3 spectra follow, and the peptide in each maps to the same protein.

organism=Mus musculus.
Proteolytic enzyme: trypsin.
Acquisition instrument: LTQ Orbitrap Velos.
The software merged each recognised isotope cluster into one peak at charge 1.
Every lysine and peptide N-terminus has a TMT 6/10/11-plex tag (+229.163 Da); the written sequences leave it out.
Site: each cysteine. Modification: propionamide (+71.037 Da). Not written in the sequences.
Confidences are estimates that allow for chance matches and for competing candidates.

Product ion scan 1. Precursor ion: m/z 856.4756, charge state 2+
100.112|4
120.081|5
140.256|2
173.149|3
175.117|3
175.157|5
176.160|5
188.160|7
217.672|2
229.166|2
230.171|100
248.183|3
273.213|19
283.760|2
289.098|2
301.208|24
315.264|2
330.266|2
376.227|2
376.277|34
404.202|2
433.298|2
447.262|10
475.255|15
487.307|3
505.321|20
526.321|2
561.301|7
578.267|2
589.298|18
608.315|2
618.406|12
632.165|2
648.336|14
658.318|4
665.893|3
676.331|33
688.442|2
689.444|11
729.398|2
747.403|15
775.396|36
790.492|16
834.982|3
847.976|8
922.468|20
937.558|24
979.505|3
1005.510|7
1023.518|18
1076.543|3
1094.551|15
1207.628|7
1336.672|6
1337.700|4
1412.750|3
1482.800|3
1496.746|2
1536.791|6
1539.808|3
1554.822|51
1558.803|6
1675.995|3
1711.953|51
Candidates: {"ACNSVFTALEK": "99%"}
Matched peaks: 120.081 (immonium F) | 230.171 (intact tag) | 273.213 (a1+) | 289.098 (internal CN) | 301.208 (b1+) | 376.277 (y1+) | 447.262 (a2+) | 475.255 (b2+) | 487.307 (y2-H2O+) | 505.321 (y2+) | 561.301 (a3+) | 589.298 (b3+) | 618.406 (y3+) | 648.336 (a4+) | 658.318 (b4-H2O+) | 676.331 (b4+) | 689.444 (y4+) | 747.403 (a5+) | 775.396 (b5+) | 790.492 (y5+) | 847.976 (precursor-NH3++) | 922.468 (b6+) | 937.558 (y6+) | 1005.510 (b7-H2O+) | 1023.518 (b7+) | 1076.543 (b8-H2O+) | 1094.551 (b8+) | 1207.628 (b9+) | 1336.672 (b10+) | 1711.953 (precursor+)

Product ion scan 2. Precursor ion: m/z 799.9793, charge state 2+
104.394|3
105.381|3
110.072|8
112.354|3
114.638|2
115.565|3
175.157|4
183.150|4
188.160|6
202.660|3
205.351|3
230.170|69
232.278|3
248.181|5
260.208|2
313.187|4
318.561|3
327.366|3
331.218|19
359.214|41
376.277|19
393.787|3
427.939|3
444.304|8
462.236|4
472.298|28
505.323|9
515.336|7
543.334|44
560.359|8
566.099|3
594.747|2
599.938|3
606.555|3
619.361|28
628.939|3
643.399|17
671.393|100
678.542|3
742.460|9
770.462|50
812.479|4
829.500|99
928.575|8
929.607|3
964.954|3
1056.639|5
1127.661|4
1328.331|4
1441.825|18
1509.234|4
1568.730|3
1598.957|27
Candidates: {"ELAQVPINEK": "99%"}
Matched peaks: 230.170 (intact tag) | 313.187 (internal LAQ) | 331.218 (a1+) | 359.214 (b1+) | 376.277 (y1+) | 444.304 (a2+) | 472.298 (b2+) | 505.323 (y2+) | 515.336 (a3+) | 543.334 (b3+) | 619.361 (y3+) | 643.399 (a4+) | 671.393 (b4+) | 770.462 (b5+) | 812.479 (y5-NH3+) | 829.500 (y5+) | 928.575 (y6+) | 1056.639 (y7+) | 1127.661 (y8+) | 1598.957 (precursor+)

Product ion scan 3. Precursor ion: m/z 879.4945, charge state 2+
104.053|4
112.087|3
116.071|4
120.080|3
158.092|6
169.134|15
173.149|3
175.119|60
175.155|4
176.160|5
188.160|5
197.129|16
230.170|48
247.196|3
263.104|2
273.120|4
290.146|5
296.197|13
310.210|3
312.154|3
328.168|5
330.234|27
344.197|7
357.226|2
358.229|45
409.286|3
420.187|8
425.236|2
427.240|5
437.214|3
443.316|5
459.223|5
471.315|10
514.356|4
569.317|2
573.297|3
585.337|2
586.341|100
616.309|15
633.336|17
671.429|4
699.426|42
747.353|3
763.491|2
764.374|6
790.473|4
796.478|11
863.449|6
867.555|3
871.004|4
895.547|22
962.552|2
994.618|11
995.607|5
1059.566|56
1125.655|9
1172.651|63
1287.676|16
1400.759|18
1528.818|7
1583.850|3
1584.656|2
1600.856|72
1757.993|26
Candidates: {"QLDLPVVMPVFDR": "99%"}
Matched peaks: 104.053 (immonium M) | 112.087 (immonium R-NH3) | 120.080 (immonium F) | 158.092 (y1-NH3+) | 169.134 (internal PV-CO) | 175.119 (y1+) | 197.129 (internal PV) | 230.170 (intact tag) | 263.104 (internal FD) | 273.120 (y2-NH3+) | 290.146 (y2+) | 296.197 (internal PVV) | 328.168 (internal VMP) | 330.234 (a1+) | 344.197 (internal PVF) | 358.229 (b1+) | 420.187 (y3-NH3+) | 427.240 (internal PVVM) | 437.214 (y3+) | 443.316 (a2+) | 459.223 (internal PVFD) | 471.315 (b2+) | 569.317 (b3-NH3+) | 586.341 (b3+) | 616.309 (y5-NH3+) | 633.336 (y5+) | 671.429 (a4+) | 699.426 (b4+) | 747.353 (y6-NH3+) | 764.374 (y6+) | 796.478 (b5+) | 863.449 (y7+) | 867.555 (a6+) | 895.547 (b6+) | 994.618 (b7+) | 1059.566 (y9+) | 1125.655 (b8+) | 1172.651 (y10+) | 1287.676 (y11+) | 1400.759 (y12+) | 1757.993 (precursor+)

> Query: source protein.
High affinity cAMP-specific and IBMX-insensitive 3',5'-cyclic phosphodiesterase 8A (Pde8a, O88502).

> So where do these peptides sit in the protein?
ACNSVFTALEK (209-219), ELAQVPINEK (255-264), QLDLPVVMPVFDR (751-763).

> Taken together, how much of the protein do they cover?
34 of its 823 residues (4%).